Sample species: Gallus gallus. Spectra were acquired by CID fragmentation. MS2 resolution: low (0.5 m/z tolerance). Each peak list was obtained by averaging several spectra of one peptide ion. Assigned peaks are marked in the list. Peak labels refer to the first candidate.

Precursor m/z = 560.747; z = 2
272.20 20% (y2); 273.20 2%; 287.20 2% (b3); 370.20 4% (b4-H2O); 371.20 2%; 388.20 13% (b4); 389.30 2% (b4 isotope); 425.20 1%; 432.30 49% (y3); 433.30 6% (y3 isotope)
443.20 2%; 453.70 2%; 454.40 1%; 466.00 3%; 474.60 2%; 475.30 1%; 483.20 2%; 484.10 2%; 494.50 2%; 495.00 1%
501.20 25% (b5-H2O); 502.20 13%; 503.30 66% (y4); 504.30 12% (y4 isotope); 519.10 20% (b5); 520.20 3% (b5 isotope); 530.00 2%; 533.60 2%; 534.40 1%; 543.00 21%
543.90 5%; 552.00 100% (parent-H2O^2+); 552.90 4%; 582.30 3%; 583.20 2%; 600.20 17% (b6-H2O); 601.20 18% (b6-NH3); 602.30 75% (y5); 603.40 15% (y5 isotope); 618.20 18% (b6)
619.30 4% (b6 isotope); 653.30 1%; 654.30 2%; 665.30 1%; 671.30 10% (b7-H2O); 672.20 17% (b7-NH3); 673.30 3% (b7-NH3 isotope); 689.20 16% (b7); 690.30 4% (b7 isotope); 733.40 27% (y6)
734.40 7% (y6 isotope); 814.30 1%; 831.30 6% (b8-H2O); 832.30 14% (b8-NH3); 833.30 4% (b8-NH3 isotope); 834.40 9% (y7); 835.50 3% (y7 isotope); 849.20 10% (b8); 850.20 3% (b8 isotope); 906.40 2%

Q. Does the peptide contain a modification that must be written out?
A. Yes, the peptide is modified: carbamidomethylation on C8.

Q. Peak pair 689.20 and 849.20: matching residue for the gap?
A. It works out to 160.00, which fits cysteine (C) with carbamidomethylation (residue mass 160.03).

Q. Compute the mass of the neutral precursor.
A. Multiplying (m/z − 1.00728) by 2 gives a neutral mass of 1119.479 Da.

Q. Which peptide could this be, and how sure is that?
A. DGNTMVAC(+57.02)PR
Probability correct: 99%

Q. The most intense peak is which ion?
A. m/z 552.00 is due to parent-H2O^2+, that is, the whole peptide after loss of water.

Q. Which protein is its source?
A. Ovoinhibitor (SPINK5, P10184), residues 148 to 157.

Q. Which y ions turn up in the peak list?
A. y2, y3, y4, y5, y6 and y7.